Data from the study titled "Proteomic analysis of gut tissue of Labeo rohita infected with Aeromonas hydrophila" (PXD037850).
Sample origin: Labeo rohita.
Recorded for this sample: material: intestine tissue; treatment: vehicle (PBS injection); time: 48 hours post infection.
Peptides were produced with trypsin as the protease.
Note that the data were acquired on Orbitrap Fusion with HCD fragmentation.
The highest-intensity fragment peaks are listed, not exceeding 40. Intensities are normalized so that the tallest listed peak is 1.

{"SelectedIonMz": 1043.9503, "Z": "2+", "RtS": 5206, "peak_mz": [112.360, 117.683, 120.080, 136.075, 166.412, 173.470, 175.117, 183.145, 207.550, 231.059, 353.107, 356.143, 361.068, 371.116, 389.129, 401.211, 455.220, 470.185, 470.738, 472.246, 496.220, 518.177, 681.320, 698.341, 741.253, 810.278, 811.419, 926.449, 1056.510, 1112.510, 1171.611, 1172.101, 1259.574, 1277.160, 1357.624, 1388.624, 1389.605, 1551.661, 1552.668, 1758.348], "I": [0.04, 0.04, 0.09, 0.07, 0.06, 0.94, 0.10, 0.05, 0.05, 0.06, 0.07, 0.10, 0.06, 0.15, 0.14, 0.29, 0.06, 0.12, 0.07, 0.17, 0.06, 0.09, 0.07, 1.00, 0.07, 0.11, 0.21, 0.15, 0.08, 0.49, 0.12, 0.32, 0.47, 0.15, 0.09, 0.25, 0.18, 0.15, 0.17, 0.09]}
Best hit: DDGTFYEFGEDIPEAPER
Confidence: secure, 99%
Modifications: none
Formula: C92H127N21O35
Share of listed intensity explained: 56%
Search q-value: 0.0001
Precursor neutral mass: 2085.886 Da
Assigned peaks: {"698.34": "y6", "1112.51": "y10", "1259.57": "y11", "401.21": "y3", "1388.62": "y12", "811.42": "y7", "472.25": "y4", "371.12": "b4-H2O", "926.45": "y8", "389.13": "b4", "810.28": "b7-H2O", "175.12": "y1", "120.08": "F immonium", "518.18": "b5-H2O", "681.32": "y6-NH3", "136.08": "Y immonium", "231.06": "b2", "455.22": "y4-NH3"}